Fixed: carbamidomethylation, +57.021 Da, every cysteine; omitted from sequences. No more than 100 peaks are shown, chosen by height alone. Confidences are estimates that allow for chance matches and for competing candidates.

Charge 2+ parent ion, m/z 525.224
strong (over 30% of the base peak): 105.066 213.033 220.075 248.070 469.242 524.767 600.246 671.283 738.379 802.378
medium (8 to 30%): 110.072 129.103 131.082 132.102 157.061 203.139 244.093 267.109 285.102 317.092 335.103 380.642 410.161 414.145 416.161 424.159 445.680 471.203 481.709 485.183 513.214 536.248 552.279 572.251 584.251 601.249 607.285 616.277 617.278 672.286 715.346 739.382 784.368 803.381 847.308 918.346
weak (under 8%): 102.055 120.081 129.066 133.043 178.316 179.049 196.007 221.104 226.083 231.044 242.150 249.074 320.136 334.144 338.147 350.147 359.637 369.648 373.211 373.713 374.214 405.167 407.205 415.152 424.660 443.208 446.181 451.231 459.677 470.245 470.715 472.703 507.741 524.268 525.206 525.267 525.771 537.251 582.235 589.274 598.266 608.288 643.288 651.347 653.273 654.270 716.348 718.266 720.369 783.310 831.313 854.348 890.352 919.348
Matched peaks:
y1 +L 132.10
y2 +A 203.14
y4 +HE 469.24
y5 +M[Oxidation] 616.28
y6 +V 715.35
y7 +S 802.38
y8(2+) +C 481.71
b2 +SC 248.07
b3 +S 335.10
b6 +VM[Oxidation]H 718.27
b6(2+) 359.64
b7 +E 847.31
b7(2+) 424.16
b8 +A 918.35
b8(2+) 459.68
y4-18 451.23
y5-64 552.28
y5-18 598.27
y6-64 651.35
y7-64 738.38
y7-18 784.37
y8-18(2+) 472.70
b3-18 317.09
b4-18 416.16
b6-64 654.27
b7-64 783.31
b8-64 854.35
a2 220.08
a8 890.35
internal HEA-18 320.14
internal SVM[Oxidation] 334.14
internal HEA 338.15
internal M[Oxidation]HE 414.15
internal SVM[Oxidation]H 471.20
internal M[Oxidation]HEA 485.18
internal VM[Oxidation]HE 513.21
E immonium 102.06
H immonium 110.07
C(cam) immonium 133.04
b2 13C 249.07
internal M[Oxidation]HE 13C 415.15
b7(2+) 13C 424.66
y4 13C 470.25
y5 13C 617.28
y6 13C 716.35
y7-64 13C 739.38
y7 13C 803.38
b8 13C 919.35
Peptide: SCSVM[Oxidation]HEAL
Reliability: very high
Alternative assignments: n/a
PTMs: oxidation on M5
Monoisotopic mass: 1048.4318 Da
Explained intensity: 51%
Bond coverage: 8 of 8
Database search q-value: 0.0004

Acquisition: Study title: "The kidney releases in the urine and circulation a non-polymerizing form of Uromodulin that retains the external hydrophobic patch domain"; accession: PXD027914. Material from Homo sapiens was analysed. Recorded for this sample: method: Orbitrap Fusion Lumos, chymotrypsin digest, EThcD. Protease for the digest: chymotrypsin. How were the ions fragmented? By HCD.